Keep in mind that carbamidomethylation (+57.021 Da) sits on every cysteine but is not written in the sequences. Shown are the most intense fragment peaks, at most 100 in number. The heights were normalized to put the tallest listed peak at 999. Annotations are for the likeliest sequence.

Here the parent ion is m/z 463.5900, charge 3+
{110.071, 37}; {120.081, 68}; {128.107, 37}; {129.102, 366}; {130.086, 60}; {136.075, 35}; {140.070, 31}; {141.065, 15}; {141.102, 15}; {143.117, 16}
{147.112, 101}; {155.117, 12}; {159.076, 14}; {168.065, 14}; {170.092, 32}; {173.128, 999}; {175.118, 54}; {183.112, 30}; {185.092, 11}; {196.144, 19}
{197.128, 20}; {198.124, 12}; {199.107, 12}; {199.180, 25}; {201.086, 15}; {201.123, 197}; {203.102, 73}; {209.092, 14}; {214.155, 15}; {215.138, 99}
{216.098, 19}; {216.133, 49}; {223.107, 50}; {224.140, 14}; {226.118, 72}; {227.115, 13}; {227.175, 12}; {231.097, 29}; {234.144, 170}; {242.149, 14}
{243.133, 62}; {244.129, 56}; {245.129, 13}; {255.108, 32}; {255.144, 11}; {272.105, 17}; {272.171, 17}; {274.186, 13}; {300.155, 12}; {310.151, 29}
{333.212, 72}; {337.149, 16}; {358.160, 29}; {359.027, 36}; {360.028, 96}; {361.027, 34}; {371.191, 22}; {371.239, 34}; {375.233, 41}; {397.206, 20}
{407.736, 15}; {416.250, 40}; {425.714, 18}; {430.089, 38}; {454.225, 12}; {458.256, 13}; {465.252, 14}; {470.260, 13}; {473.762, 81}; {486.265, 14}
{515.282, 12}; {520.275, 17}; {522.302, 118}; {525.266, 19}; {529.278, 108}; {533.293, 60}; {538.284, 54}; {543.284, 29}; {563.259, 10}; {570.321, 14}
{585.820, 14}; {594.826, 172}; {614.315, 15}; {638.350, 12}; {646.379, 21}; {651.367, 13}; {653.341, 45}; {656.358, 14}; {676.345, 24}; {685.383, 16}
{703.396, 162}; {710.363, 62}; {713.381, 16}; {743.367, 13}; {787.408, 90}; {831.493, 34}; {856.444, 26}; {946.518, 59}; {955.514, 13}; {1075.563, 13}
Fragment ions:
y1-H2O	129.102
y1-NH3	130.086
y1	147.112
a2	173.128
b2-H2O	183.112
internal-LL-CO	199.180
internal-AE	201.086
b2	201.123
internal-LE-CO	215.138
y2-H2O	216.133
internal-LL	227.175
y2	234.144
internal-GLA	242.149
internal-LE	243.133
internal-DK	244.129
internal-AEV	300.155
y3	333.212
internal-LED	358.160
internal-GLAE	371.191
y8-NH3^2+	407.736
y8^2+	416.250
y9-NH3^2+	465.252
y9^2+	473.762
y5-H2O	515.282
y10-H2O^2+	529.278
y5	533.293
y10^2+	538.284
y11-H2O^2+	585.820
y11^2+	594.826
y6	646.379
y12^2+	651.367
y7-H2O	685.383
y7	703.396
y8	831.493
y9	946.518
y10	1075.563
Candidate sequences:
1. SLLEDKGLAEVSK, fairly high, 90%
Modifications: none
Molecular formula: C60H105N15O22
Theoretical neutral mass: 1387.7559 Da
Explained intensity: 64%
Cleavages seen: 11 of 12
Source protein: Retinoid-inducible serine carboxypeptidase (SCPEP1, Q9HB40)
Species: Homo sapiens

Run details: The sample analysed here came from Homo sapiens. The sample: material: urine; clinical group: healthy; extract: protein fraction (ultrafiltration retentate, digested); fraction: fraction 6; method: LC-MS/MS, Q Exactive. Dissociation method: HCD.